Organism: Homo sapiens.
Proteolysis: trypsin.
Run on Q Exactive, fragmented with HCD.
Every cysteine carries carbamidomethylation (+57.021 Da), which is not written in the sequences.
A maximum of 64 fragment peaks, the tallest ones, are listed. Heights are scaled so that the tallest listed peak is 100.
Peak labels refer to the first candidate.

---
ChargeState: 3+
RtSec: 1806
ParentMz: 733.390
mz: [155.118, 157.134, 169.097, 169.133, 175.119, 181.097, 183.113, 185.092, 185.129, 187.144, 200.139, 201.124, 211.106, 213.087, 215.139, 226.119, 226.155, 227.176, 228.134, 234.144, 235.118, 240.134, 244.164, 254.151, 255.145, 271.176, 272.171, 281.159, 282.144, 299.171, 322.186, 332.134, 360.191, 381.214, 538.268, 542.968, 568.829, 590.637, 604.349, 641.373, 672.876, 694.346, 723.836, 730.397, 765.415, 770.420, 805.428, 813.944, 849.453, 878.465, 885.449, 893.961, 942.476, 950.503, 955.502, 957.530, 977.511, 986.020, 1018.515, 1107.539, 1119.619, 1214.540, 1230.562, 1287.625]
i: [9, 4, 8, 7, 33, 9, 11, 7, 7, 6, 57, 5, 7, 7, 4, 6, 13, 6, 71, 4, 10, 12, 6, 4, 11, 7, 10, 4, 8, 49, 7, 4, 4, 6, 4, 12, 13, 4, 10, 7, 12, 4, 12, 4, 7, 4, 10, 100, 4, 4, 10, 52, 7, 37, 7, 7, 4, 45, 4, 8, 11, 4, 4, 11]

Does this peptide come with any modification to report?
No, none to report.

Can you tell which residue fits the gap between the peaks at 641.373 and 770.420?
The gap equals 129.047 and corresponds to glutamate (E), which has a residue mass of 129.043.

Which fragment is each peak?
175.119: y1, 272.171: y2, 641.373: y6, 770.420: y7, 568.829: y10^2, 604.349: y11^2, 672.876: y12^2, 765.415: y14^2, 813.944: y15^2, 893.961: y16^2, 950.503: y17^2, 986.020: y18^2, 228.134: b2, 299.171: b3, 255.145: y2-NH3, 1119.619: y10-NH3, 805.428: y15-NH3^2, 885.449: y16-NH3^2, 977.511: y18-NH3^2, 211.106: b2-NH3, 281.159: b3-H2O, 282.144: b3-NH3, 200.139: a2, 271.176: a3, 157.134: int. LA-CO, 169.097: int. PA, 185.129: int. LA

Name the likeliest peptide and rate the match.
NLALCPANHAPLREQGAIPR
How sure: 99%

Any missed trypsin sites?
1 missed: after R13.